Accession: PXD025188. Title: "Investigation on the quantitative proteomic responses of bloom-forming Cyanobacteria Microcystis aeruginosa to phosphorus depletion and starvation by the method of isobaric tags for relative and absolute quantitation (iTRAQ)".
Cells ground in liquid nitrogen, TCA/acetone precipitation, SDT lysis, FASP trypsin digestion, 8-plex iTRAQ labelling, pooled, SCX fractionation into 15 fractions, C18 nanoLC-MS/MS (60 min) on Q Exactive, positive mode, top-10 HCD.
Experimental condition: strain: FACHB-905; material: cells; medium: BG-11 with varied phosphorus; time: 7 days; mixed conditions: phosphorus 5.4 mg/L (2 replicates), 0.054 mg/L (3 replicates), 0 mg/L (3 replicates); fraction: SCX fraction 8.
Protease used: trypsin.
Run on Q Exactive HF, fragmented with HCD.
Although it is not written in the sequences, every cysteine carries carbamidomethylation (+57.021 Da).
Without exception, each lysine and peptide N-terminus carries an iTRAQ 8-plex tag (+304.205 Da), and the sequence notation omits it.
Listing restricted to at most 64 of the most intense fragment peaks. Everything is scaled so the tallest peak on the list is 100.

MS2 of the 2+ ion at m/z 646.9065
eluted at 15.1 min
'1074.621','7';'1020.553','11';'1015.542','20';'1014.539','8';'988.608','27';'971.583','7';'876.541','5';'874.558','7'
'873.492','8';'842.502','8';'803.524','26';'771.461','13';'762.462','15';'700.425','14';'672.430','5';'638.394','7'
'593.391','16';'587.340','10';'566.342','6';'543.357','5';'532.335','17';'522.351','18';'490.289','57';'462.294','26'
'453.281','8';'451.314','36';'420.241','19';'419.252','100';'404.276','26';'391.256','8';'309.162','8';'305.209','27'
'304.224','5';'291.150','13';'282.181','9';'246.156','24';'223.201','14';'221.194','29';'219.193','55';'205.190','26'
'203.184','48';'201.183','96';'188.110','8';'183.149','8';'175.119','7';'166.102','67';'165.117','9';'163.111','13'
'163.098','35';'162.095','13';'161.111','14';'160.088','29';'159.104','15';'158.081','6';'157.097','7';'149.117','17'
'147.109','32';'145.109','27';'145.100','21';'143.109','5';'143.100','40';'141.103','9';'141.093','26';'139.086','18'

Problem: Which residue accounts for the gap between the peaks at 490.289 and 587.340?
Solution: Delta = 97.051; match: proline (P) (residue mass 97.053).

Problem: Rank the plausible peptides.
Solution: NAPIAAK
How sure: 99%

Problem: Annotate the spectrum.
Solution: int(API) at 282.181, whole tag at 305.209, a1 at 391.256, b1 at 419.252, y1 at 451.314, a2 at 462.294, b2 at 490.289, y2 at 522.351, b3 at 587.340, y3 at 593.391, precursor-NH3^2 at 638.394, a4 at 672.430, b4 at 700.425, b5 at 771.461, y5 at 803.524, b6 at 842.502, y6 at 874.558

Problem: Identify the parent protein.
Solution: ATP synthase gamma chain (atpG, B0JWV2), residues 132 to 138.